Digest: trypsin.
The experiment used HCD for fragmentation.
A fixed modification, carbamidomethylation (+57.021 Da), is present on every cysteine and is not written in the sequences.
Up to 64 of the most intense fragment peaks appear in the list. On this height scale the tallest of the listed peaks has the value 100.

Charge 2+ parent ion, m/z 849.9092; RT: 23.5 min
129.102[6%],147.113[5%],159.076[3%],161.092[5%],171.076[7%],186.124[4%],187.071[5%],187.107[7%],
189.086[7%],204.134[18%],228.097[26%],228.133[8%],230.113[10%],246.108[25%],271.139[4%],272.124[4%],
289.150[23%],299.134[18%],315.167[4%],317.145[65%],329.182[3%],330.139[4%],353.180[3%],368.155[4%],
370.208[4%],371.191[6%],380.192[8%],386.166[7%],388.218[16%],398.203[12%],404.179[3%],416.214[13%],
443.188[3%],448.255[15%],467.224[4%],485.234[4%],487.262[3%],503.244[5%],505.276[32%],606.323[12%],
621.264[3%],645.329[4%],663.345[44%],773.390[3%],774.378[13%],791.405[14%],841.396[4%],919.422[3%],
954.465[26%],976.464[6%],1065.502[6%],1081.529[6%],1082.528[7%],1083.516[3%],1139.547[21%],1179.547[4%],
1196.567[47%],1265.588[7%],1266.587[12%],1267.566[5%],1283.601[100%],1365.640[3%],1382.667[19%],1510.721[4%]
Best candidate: STGAVSGGQYQGTGPFGK - 99%
PTMs: none; Chemical formula: C73H111N21O26; Calculated mass: 1697.8009 Da; Matched intensity: 88%; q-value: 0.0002; Residues the ladder does not order: S1-T2, P15-F16
Assigned peaks:
* 129.102 = y1-H2O
* 147.113 = y1
* 159.076 = internal TG
* 161.092 = a2
* 171.076 = b2-H2O
* 186.124 = y2-H2O
* 187.107 = y2-NH3
* 189.086 = b2
* 204.134 = y2
* 228.097 = b3-H2O
* 228.133 = internal GAV
* 230.113 = internal TGA
* 246.108 = b3
* 289.150 = a4
* 299.134 = b4-H2O
* 315.167 = internal GAVS
* 317.145 = b4
* 329.182 = internal TGAV
* 330.139 = internal SGGQ
* 388.218 = a5
* 398.203 = b5-H2O
* 416.214 = b5
* 448.255 = y4
* 485.234 = b6-H2O
* 503.244 = b6
* 505.276 = y5
* 606.323 = y6
* 645.329 = y7-H2O
* 663.345 = y7
* 773.390 = y8-H2O
* 774.378 = y8-NH3
* 791.405 = y8
* 841.396 = precursor-NH3++
* 954.465 = y9
* 1065.502 = y10-NH3
* 1082.528 = y10
* 1139.547 = y11
* 1179.547 = y12-NH3
* 1196.567 = y12
* 1265.588 = y13-H2O
* 1283.601 = y13
* 1365.640 = y14-NH3
* 1382.667 = y14
* 1510.721 = y16